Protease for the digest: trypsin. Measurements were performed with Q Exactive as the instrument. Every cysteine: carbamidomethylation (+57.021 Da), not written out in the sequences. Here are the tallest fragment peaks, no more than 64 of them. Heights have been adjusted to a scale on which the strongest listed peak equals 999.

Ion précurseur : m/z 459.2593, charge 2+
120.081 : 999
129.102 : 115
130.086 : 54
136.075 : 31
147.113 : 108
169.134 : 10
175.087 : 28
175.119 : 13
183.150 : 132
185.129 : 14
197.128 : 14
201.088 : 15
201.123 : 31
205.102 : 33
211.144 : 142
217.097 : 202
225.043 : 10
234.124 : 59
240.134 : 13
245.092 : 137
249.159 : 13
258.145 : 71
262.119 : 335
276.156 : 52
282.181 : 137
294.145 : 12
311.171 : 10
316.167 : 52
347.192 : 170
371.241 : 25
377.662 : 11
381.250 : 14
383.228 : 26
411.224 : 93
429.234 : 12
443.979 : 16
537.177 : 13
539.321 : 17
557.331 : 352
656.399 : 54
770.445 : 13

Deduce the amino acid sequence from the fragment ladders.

Neutral precursor mass: 916.504 Da, from m/z 459.2593 at charge 2+.

The y series goes from the C-terminus, and its starting value is water plus a proton (19.018):
y1 147.113: +128.095 = K
y2 276.156: +129.043 = E
y3 347.192: +71.036 = A
y5 557.331: +210.139 = tentatively L/I + P, order unknown
y6 656.399: +99.068 = V
y7 770.445: +114.046 = N
Step from the last y ion to MH+: 147.07 = F

From these steps alone: FNV{210.139}AEK.

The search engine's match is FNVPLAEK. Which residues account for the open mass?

PL weighs 210.137, for the gap of 210.139.
The whole peptide comes to 916.502 Da, against 916.504 measured.

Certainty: very strong
What each peak is: immonium F at 120.081 | y_1-H2O at 129.102 | y_1-NH3 at 130.086 | y_1 at 147.113 | int VP-CO at 169.134 | int PL-CO at 183.150 | int LA at 185.129 | int VP at 197.128 | int AE at 201.088 | int PL at 211.144 | a_2 at 234.124 | b_2-NH3 at 245.092 | y_2-H2O at 258.145 | b_2 at 262.119 | y_2 at 276.156 | int PLA at 282.181 | int NVP at 311.171 | y_3 at 347.192 | int VPLA at 381.250 | int PLAE at 411.224 | y_5-H2O at 539.321 | y_5 at 557.331 | y_6 at 656.399 | y_7 at 770.445